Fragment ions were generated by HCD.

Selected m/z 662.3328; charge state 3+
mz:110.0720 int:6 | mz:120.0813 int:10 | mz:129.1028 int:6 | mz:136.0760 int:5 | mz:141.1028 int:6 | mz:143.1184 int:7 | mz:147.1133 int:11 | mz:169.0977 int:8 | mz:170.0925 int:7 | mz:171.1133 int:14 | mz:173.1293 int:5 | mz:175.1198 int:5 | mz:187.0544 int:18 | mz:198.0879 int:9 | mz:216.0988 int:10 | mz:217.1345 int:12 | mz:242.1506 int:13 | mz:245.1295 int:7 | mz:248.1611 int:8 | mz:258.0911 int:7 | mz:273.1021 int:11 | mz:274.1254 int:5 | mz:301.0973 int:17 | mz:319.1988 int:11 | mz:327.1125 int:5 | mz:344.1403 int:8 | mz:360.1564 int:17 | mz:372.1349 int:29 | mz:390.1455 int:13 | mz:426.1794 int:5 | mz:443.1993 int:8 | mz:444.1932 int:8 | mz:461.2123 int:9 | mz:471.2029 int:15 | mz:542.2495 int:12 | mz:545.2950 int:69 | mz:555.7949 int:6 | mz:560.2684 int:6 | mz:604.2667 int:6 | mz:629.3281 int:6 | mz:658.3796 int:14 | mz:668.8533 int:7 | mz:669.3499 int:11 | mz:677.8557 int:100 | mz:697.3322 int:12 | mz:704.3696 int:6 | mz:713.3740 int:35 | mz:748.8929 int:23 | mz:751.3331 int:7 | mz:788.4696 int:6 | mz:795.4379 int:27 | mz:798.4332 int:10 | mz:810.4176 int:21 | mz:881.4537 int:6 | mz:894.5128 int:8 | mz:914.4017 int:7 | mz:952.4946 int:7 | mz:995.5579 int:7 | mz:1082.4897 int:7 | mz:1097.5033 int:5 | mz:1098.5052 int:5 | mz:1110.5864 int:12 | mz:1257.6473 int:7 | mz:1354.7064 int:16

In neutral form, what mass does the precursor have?
1983.977 Da. Working: subtract the proton mass 1.00728 from the m/z, then multiply by 3.

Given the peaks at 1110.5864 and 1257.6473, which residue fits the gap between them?
A gap of 147.0609 fits phenylalanine (F), residue mass 147.0684.

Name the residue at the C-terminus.
K, lysine.

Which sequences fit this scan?
GTC(cam)AVAAPFDTVHIPEATK (99%)

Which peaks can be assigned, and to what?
[(110.0720, "imm. H"), (120.0813, "imm. F"), (129.1028, "y1-H2O"), (141.1028, "internal-AP-CO"), (143.1184, "internal-AV-CO"), (147.1133, "y1"), (169.0977, "internal-AP"), (171.1133, "internal-AV"), (217.1345, "internal-PF-CO"), (242.1506, "internal-AVA"), (245.1295, "internal-PF"), (248.1611, "y2"), (301.0973, "b3-H2O"), (319.1988, "y3"), (360.1564, "internal-PFD"), (372.1349, "b4-H2O"), (390.1455, "b4"), (471.2029, "b5-H2O"), (545.2950, "y5"), (555.7949, "y10²⁺"), (629.3281, "y11²⁺"), (658.3796, "y6"), (668.8533, "y12-H2O²⁺"), (669.3499, "y12-H2O²⁺+i"), (677.8557, "y12²⁺"), (697.3322, "internal-PFDTVH"), (704.3696, "y13-H2O²⁺"), (713.3740, "y13²⁺"), (748.8929, "y14²⁺"), (795.4379, "y7"), (798.4332, "y15²⁺"), (894.5128, "y8"), (995.5579, "y9"), (1110.5864, "y10"), (1257.6473, "y11"), (1354.7064, "y12")]

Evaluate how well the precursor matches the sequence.
Using the theoretical m/z of 662.3314, one obtains an error of +2.1 ppm.

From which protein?
tRNA (uracil-5-)-methyltransferase homolog A (TRMT2A, Q8IZ69), residues 268 to 286.

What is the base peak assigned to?
m/z 677.8557 is due to y12²⁺, that is, the last 12 residues (PFDTVHIPEATK), charge 2+.